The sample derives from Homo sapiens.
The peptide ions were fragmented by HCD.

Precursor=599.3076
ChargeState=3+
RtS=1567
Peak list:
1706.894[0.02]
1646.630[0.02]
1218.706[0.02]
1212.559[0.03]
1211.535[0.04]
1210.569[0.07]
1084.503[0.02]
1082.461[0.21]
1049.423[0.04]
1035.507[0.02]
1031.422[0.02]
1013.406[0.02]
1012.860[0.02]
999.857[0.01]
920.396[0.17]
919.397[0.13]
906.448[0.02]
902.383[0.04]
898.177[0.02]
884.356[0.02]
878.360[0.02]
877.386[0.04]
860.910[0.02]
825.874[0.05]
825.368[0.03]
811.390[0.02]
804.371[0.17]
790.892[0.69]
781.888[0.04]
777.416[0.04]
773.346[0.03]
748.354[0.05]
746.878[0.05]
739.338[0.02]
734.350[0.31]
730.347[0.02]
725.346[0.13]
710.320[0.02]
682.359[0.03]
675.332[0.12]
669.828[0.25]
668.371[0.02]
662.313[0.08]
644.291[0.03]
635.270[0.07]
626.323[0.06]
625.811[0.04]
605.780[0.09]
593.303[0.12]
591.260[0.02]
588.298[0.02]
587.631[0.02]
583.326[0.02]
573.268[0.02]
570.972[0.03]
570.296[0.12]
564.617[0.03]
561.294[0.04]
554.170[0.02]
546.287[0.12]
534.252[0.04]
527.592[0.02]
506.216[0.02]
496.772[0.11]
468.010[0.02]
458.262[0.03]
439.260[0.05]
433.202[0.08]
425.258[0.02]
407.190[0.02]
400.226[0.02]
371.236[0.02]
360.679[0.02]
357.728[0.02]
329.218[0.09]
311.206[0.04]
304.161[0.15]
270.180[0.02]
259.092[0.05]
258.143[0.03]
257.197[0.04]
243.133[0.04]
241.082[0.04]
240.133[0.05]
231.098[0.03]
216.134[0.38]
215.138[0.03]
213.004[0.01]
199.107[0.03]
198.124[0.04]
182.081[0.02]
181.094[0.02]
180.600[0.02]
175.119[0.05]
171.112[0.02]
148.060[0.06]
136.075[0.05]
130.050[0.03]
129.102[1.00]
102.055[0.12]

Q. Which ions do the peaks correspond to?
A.
790.892,y12^2
216.134,b2
734.350,y11^2
669.828,y10^2
1082.461,y8
804.371,y6
304.161,y2
725.346,y11-H2O^2
919.397,y7
102.055,imm(E)
546.287,y4
675.332,y5
593.303,precursor-H2O^3
570.296,y13^3
496.772,b8^2
605.780,y9^2
329.218,b3
433.202,y3
439.260,b7^2
136.075,imm(Y)
240.133,internal-EK-H2O
175.119,y1
259.092,internal-EE
746.878,b12^2
561.294,b9^2
198.124,b2-H2O
241.082,internal-EE-H2O
311.206,b3-H2O
243.133,internal-IE
257.197,internal-KK
781.888,y12-H2O^2
625.811,b10^2
458.262,b4
215.138,internal-IE-CO
258.143,internal-EK
682.359,b11^2
199.107,b2-NH3
231.098,internal-EE-CO
357.728,b6^2
407.190,internal-KYD

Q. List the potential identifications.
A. {"SKIEKKYDEELEER": "almost certain, 99%"}